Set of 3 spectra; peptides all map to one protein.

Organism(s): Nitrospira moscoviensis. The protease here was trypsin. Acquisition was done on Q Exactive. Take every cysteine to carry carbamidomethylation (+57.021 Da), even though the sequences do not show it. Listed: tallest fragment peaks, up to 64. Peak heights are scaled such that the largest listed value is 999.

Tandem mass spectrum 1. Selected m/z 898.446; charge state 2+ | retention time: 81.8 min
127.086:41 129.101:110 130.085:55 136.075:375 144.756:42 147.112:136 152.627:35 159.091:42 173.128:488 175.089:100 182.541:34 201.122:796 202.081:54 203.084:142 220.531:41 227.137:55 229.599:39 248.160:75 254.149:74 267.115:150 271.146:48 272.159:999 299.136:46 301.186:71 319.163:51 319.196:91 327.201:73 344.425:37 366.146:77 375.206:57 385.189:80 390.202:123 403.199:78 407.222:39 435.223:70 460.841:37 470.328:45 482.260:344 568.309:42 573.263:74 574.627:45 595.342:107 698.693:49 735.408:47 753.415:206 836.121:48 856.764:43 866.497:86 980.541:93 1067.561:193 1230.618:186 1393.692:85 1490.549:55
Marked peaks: 147.112 [y1 +K] | 248.160 [y2 +T] | 319.196 [y3 +A] | 482.260 [y4 +Y] | 595.342 [y5 +I] | 753.415 [y7 +GT] | 866.497 [y8 +L] | 980.541 [y9 +N] | 1067.561 [y10 +S] | 1230.618 [y11 +Y] | 1393.692 [y12 +Y] | 201.122 [b2 +SL] | 272.159 [b3 +A] | 403.199 [b4 +M] | 129.101 [y1-18] | 130.085 [y1-17] | 301.186 [y3-18] | 735.408 [y7-18] | 254.149 [b3-18] | 385.189 [b4-18] | 173.128 [a2] | 375.206 [a4] | 175.089 [internal AM-28] | 202.081 [internal SN] | 203.084 [internal AM] | 366.146 [internal AMY] | 435.223 [internal GTIY] | 136.075 [imm(Y)]
Assignment: SLAMYYSNLGTIYATK
How sure: 99%

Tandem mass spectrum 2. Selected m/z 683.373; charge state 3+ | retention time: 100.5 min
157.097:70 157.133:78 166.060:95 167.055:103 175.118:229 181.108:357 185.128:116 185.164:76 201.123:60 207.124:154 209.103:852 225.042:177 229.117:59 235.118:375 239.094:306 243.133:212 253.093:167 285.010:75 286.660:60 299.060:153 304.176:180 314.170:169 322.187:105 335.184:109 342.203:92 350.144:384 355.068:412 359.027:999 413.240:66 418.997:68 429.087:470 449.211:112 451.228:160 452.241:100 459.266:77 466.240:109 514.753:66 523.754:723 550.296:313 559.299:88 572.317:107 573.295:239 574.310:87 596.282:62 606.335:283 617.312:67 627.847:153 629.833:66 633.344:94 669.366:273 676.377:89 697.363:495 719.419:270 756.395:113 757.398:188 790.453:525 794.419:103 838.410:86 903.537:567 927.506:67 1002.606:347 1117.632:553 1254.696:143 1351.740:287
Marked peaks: 175.118 [y1 +R] | 459.266 [y4 +NLG] | 606.335 [y5 +F] | 719.419 [y6 +L] | 790.453 [y7 +A] | 903.537 [y8 +L] | 1002.606 [y9 +V] | 1117.632 [y10 +D] | 1254.696 [y11 +H] | 627.847 [y11(2+)] | 1351.740 [y12 +P] | 676.377 [y12(2+)] | 209.103 [b2 +HA] | 322.187 [b3 +L] | 451.228 [b4 +E] | 550.296 [b5 +V] | 697.363 [b6 +F] | 794.419 [b7 +P] | 466.240 [b8(2+) +H] | 523.754 [b9(2+) +D] | 573.295 [b10(2+) +V] | 629.833 [b11(2+) +L] | 304.176 [b3-18] | 514.753 [b9-18(2+)] | 181.108 [a2] | 669.366 [a6] | 157.133 [internal AL-28] | 185.128 [internal AL] | 201.123 [internal EV-28] | 207.124 [internal PH-28] | 229.117 [internal EV] | 235.118 [internal PH] | 243.133 [internal LE] | 253.093 [internal HD] | 314.170 [internal ALE] | 342.203 [internal LEV] | 350.144 [internal PHD] | 413.240 [internal ALEV] | 449.211 [internal PHDV]
Assignment: HALEVFPHDVLALFNLGR
How sure: 99%

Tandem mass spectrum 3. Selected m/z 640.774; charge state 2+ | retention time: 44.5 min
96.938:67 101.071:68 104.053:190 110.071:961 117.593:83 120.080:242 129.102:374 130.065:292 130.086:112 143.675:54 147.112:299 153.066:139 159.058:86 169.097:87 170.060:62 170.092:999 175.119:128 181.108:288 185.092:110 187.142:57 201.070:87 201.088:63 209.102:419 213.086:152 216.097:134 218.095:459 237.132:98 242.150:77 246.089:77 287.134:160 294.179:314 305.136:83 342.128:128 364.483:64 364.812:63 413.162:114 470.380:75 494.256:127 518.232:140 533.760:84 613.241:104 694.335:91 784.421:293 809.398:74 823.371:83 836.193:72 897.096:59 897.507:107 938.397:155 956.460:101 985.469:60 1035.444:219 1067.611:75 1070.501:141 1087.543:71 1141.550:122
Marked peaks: 147.112 [y1 +K] | 294.179 [y2 +F] | 494.256 [y4 +AE] | 694.335 [y6 +AE] | 823.371 [y7 +E] | 938.397 [y8 +D] | 1035.444 [y9 +P] | 518.232 [y9(2+)] | 246.089 [b2 +NM] | 129.102 [y1-18] | 130.086 [y1-17] | 218.095 [a2] | 342.128 [internal PDE] | 413.162 [internal PDEA] | 613.241 [internal PDEAEA] | 104.053 [imm(M)] | 120.080 [imm(F)]
Assignment: NMPDEAEAEFK
How sure: 99%

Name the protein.
Uncharacterized protein (NITMOv2_3620, A0A0K2GHC3).

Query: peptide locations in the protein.
SLAMYYSNLGTIYATK (84-99), NMPDEAEAEFK (100-110), HALEVFPHDVLALFNLGR (111-128).

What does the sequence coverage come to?
45/270 residues (17%).